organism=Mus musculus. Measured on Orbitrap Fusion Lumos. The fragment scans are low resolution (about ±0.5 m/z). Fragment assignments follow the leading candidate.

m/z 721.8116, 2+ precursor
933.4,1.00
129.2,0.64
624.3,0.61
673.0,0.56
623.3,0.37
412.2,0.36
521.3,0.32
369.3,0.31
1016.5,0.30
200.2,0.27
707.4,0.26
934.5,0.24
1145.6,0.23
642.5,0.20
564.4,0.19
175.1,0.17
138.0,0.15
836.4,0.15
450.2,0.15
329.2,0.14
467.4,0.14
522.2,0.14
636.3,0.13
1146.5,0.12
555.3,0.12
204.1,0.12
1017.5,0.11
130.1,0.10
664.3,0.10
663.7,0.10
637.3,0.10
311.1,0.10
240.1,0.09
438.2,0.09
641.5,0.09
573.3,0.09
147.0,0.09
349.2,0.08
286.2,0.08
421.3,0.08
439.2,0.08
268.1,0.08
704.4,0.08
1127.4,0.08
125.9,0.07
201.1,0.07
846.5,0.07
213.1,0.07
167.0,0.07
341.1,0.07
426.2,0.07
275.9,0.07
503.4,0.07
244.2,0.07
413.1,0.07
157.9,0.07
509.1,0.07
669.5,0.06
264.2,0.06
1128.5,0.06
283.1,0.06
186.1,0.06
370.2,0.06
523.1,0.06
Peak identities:
175.1: y_1
200.2: b_2
244.2: y_2-H2O
311.1: b_3-H2O
329.2: b_3
349.2: y_3
412.2: b_4-H3PO4
413.1: b_4-H3PO4 isotope
450.2: y_4
467.4: y_9²⁺
503.4: y_5-H2O
521.3: y_5
522.2: y_5 isotope
573.3: y_11-H3PO4²⁺
636.3: y_6
673.0: prec-H3PO4²⁺
707.4: y_7
836.4: y_8
933.4: y_9
934.5: y_9 isotope
1016.5: y_10-H3PO4
1017.5: y_10-H3PO4 isotope
1145.6: y_11-H3PO4
1146.5: y_11-H3PO4 isotope
Ranking:
1. AKET(ph)PEADATSSR	99%
Molecular formula: C54H92N17O27P
Mass error: +0.0 ppm
Intensity explained: 51%
Organism: Mus musculus
Precursor neutral mass: 1441.609 Da
Order taken from the database: A1-K2